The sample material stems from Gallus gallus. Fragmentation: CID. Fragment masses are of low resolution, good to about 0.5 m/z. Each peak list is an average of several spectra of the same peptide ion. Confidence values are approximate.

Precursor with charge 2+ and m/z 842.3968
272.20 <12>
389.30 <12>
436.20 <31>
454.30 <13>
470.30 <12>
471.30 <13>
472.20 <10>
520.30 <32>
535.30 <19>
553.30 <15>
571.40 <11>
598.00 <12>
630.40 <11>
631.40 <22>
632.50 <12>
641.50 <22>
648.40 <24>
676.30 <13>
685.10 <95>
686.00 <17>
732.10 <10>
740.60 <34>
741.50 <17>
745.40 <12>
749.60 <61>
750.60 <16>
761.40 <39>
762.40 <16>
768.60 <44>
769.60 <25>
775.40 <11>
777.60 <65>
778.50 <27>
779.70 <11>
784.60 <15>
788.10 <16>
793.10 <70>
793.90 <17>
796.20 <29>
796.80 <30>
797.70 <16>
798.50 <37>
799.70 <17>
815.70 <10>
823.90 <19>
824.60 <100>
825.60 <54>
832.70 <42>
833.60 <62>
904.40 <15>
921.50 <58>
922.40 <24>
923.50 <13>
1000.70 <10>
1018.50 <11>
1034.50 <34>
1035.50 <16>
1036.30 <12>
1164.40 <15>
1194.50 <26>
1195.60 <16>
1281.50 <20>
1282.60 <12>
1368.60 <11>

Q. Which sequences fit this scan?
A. VSESSC[+57.0215]LC[+57.0215]LQMNKK, probability 99%

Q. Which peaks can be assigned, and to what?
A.
y3	389.30
y4	520.30
y9 2+	598.00
y5-H2O	630.40
y10 2+	641.50
y5	648.40
y11 2+	685.10
b7-H2O	745.40
y12 2+	749.60
y6	761.40
y6 isotope	762.40
y13 2+	793.10
precursor-H2O 2+	833.60
y7-NH3	904.40
y7	921.50
y7 isotope	922.40
b9-H2O	1018.50
y8	1034.50
y8 isotope	1035.50
b10	1164.40
y9	1194.50
y9 isotope	1195.60
y10	1281.50
y10 isotope	1282.60
y11	1368.60

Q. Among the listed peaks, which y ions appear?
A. y3, y4, y5, y6, y7, y8, y9, y10, y11, y12 and y13.

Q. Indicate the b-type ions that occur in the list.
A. b10.

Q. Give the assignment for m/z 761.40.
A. The ion at m/z 761.40 is y6, corresponding to the last 6 residues (LQMNKK), charge 1+.

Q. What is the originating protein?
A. Riboflavin-binding protein (P02752), residues 179 to 192.